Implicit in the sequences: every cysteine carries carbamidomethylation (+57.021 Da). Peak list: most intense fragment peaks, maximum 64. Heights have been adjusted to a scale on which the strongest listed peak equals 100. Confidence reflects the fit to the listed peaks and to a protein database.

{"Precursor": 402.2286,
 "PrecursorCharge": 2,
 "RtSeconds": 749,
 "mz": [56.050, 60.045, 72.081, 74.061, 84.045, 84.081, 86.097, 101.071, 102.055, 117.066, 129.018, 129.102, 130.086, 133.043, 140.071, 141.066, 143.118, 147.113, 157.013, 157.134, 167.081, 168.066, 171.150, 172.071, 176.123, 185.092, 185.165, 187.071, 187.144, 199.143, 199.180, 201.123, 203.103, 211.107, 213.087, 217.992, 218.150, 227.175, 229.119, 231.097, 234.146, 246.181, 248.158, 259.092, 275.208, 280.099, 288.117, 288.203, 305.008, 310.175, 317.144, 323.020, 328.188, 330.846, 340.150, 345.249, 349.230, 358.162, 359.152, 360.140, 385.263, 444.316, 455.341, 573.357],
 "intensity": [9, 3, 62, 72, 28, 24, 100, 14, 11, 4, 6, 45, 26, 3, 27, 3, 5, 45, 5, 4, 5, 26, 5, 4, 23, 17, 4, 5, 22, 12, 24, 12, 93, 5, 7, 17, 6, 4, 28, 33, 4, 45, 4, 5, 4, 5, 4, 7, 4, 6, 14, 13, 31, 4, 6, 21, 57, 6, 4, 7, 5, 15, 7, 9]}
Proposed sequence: TEEVVVK
How sure: 98%
PTMs: none
Elemental formula: C35H62N8O13
Error: -1.2 ppm
Explained intensity: 52%
Order taken from the database: T1-E2
Peak assignments:
ion	m/z
immonium V	72.081
a1	74.061
immonium E-H2O	84.045
immonium K-NH3	84.081
immonium E	102.055
y1-H2O	129.102
y1-NH3	130.086
y1	147.113
a2	203.103
b2-H2O	213.087
b2	231.097
y2	246.181
int. EVV-H2O	310.175
int. EVV	328.188
int. EEV-H2O	340.150
y3	345.249
int. EEV	358.162
b3	360.140
y4	444.316
y5	573.357

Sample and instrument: Organism: Mus musculus. Conditions of this sample: strain: C57BL/6; material: knee joint cartilage; health: osteoarthritis (anterior cruciate ligament transection). Protease for the digest: trypsin. The measurements were made on Q Exactive HF.